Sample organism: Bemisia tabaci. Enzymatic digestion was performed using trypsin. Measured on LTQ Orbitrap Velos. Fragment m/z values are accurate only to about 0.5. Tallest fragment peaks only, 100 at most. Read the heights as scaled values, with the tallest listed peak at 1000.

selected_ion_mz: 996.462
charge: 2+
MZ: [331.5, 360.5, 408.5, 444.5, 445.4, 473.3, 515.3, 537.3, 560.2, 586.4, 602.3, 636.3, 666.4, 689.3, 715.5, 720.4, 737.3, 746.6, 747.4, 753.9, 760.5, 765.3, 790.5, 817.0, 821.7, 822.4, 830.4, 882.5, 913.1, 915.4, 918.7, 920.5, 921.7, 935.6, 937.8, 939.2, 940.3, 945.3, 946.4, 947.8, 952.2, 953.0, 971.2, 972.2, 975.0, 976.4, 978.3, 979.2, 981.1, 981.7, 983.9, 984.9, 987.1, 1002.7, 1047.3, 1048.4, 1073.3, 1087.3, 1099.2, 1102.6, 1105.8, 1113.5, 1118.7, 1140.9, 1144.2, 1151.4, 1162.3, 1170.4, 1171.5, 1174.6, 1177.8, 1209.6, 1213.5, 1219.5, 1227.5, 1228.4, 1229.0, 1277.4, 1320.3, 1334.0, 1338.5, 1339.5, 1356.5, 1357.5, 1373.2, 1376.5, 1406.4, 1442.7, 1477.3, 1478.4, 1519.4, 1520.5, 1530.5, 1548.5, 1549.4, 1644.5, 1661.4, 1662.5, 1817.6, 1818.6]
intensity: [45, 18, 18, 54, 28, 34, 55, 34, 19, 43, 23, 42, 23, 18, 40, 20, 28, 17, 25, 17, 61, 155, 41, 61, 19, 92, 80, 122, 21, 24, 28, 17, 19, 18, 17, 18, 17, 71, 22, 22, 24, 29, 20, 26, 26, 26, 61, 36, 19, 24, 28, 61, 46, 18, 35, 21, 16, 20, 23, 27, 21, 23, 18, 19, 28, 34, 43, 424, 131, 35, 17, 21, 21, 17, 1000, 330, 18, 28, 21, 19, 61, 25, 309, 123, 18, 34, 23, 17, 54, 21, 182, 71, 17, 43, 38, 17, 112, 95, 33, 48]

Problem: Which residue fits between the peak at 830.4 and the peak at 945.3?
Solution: The difference is 114.9, which corresponds to aspartate (D), residue mass 115.0.

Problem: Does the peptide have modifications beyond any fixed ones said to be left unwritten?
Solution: No, none.

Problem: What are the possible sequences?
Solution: VEMLYEGPQDDEAALGVR
Est. probability: 0.90

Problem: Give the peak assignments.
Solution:
515.3: y5
537.3: y10^2
586.4: y6
636.3: b5
737.3: a6
747.4: b6-18
760.5: y14^2
765.3: b6
817.0: y15^2
822.4: b7
830.4: y8
882.5: y16^2
945.3: y9
946.4: y9 iso1
1047.3: b9
1048.4: b9 iso1
1144.2: b10-18
1162.3: b10
1170.4: y11
1171.5: y11 iso1
1209.6: y12-18
1227.5: y12
1228.4: y12 iso1
1277.4: b11
1338.5: y13-18
1356.5: y13
1357.5: y13 iso1
1406.4: b12
1477.3: b13
1478.4: b13 iso1
1519.4: y14
1520.5: y14 iso1
1548.5: b14
1549.4: b14 iso1
1661.4: b15
1662.5: b15 iso1
1817.6: b17

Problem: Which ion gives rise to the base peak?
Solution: Ion y12 is the peak at m/z 1227.5: the last 12 residues (GPQDDEAALGVR), charge 1+.

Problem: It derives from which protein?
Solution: Elongation factor 2 (BEMITA_LOCUS321, A0A7S5LK64), residues 355 to 372 (not unique: other genes encoding it, 1).

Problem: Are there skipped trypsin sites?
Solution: It has none.

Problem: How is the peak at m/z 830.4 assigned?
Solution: At m/z 830.4: y8, corresponding to the last 8 residues (DEAALGVR), charge 1+.